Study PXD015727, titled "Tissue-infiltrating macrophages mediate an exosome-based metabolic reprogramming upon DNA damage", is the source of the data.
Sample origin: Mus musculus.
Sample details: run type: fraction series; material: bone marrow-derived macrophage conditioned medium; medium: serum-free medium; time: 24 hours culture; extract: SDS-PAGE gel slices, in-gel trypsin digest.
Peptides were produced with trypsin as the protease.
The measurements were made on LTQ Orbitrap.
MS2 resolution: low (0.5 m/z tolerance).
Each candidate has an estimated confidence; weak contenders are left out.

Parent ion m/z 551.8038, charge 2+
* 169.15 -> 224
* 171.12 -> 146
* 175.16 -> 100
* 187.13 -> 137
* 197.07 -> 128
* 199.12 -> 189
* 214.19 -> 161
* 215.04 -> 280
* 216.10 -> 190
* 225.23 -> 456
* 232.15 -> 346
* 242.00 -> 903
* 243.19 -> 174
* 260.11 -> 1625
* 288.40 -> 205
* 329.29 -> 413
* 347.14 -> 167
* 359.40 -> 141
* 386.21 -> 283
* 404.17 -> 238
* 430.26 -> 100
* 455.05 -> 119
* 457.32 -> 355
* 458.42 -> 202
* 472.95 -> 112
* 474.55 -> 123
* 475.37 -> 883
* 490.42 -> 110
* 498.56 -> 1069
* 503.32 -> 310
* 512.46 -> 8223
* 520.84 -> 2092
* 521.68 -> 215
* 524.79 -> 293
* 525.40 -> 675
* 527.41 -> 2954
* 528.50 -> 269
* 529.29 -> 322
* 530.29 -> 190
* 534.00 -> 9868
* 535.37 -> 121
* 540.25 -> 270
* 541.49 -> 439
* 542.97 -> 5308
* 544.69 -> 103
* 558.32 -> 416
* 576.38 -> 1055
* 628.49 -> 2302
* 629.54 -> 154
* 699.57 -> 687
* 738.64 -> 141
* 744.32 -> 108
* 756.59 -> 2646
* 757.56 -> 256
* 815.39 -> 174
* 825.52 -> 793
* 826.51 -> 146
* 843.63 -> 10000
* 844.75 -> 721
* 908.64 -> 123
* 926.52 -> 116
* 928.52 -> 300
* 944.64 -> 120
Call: (cam)-TTSGATPAAIR (more likely than not, 70%)
Observed mass: 1101.593 Da
Peaks accounted for: a2 232.15; b2 260.11; y2 288.40; b3-H2O 329.29; b4-H2O 386.21; b4 404.17; b5-H2O 457.32; b5 475.37; y5 527.41; y5 13C 528.50; precursor-H2O^2 542.97; b6-H2O 558.32; b6 576.38; y6 628.49; y6 13C 629.54; y7 699.57; y8 756.59; y8 13C 757.56; y9-H2O 825.52; y9-H2O 13C 826.51; y9 843.63; y9 13C 844.75; b10 928.52